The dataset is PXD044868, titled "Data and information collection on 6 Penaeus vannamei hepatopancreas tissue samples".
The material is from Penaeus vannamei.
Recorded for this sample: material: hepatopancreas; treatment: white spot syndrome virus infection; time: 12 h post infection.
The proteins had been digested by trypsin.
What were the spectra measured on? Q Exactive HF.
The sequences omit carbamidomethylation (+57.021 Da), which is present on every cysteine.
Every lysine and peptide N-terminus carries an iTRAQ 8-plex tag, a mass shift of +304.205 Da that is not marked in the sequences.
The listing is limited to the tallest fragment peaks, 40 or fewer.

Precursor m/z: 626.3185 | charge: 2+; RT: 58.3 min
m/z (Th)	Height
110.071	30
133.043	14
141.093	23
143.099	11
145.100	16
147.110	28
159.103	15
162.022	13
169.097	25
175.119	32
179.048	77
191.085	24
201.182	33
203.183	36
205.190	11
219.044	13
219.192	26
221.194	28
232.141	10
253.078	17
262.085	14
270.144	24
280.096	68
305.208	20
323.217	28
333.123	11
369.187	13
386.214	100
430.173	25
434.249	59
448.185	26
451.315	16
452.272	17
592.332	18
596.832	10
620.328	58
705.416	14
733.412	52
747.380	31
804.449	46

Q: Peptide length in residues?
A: A total of 8 residues.

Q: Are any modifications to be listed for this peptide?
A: None to report.

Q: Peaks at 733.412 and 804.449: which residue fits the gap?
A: A gap of 71.037 fits alanine (A), residue mass 71.037.

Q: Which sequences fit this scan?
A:
#1 EWIAPATC (0.99)

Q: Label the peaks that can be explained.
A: imm. C(cam) 133.04 | int(AP) 169.10 | y1+ 179.05 | y2-H2O+ 262.09 | int(PAT) 270.14 | y2+ 280.10 | tag ion 305.21 | y3-H2O+ 333.12 | y4-H2O+ 430.17 | b1+ 434.25 | y4+ 448.19 | a2+ 592.33 | b2+ 620.33 | a3+ 705.42 | b3+ 733.41 | b4+ 804.45

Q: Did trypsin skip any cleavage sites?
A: Zero missed sites.

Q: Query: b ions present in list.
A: b1, b2, b3 and b4.

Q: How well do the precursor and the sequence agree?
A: Calculation gives m/z 626.3209, hence an error of -3.8 ppm.

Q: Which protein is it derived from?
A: Carboxypeptidase A2-like (C7M84_015306, A0A423U9K3), residues 208 to 215.